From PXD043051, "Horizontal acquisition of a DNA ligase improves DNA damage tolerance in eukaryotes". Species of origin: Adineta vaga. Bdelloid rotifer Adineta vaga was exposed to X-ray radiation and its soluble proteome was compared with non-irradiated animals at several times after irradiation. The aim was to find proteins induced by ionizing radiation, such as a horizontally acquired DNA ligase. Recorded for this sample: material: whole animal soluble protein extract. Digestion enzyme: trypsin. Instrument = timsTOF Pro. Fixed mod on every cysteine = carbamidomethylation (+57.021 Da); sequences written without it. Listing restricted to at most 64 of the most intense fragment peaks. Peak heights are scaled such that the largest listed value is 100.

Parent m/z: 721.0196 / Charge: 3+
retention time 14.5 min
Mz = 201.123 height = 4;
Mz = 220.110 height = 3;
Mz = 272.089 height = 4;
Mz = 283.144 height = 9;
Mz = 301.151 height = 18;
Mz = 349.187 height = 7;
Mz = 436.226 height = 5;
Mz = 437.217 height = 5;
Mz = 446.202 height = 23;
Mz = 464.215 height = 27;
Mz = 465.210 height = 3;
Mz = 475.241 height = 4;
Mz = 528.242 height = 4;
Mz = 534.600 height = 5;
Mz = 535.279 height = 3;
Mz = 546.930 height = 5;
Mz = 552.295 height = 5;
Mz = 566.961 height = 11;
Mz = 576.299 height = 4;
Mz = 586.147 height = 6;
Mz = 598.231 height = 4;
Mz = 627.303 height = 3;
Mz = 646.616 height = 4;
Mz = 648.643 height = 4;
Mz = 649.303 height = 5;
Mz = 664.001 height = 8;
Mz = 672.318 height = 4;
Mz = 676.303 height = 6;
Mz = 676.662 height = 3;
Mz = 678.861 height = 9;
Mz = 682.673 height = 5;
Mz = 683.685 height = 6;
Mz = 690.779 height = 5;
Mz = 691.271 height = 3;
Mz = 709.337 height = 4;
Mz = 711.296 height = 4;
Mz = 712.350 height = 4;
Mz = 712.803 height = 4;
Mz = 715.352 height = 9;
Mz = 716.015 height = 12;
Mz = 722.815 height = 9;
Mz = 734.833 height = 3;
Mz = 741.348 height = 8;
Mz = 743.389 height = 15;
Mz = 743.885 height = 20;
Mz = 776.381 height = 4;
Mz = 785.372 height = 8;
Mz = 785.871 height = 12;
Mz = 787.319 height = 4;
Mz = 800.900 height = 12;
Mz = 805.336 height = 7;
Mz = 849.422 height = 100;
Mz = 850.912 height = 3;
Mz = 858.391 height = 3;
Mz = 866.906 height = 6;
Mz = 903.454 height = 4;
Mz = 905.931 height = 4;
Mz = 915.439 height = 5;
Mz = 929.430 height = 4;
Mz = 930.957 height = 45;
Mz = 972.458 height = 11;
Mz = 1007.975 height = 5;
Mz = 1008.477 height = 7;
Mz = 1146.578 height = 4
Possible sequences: {"DGKYPDEPLGHRPHGATDAK": "90%"}
Formula: C93H141N29O31; Monoisotopic mass: 2160.0348 Da; Precursor mass error: +1.0 ppm; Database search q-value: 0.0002; Measured neutral mass: 2160.037 Da; Termini: one end was not made by the enzyme; Order not shown by the fragments: D1-K3, P8-L9, G10-D18
Marked peaks: {"y11": 1146.578, "y13 2+": 678.861, "y14 2+": 743.389, "y15 2+": 800.900, "y16 2+": 849.422, "y17 2+": 930.957, "b3": 301.151, "b4": 464.215, "b6": 676.303, "b7": 805.336, "b18 2+": 972.458, "b19 2+": 1007.975, "y2-NH3": 201.123, "b3-H2O": 283.144, "b4-H2O": 446.202, "b7-H2O": 787.319, "b10-NH3 2+": 528.242, "b17-H2O 2+": 905.931, "precursor-NH3 3+": 715.352, "internal GKY": 349.187, "y14 2+ 13C": 743.885, "b19 2+ 13C": 1008.477}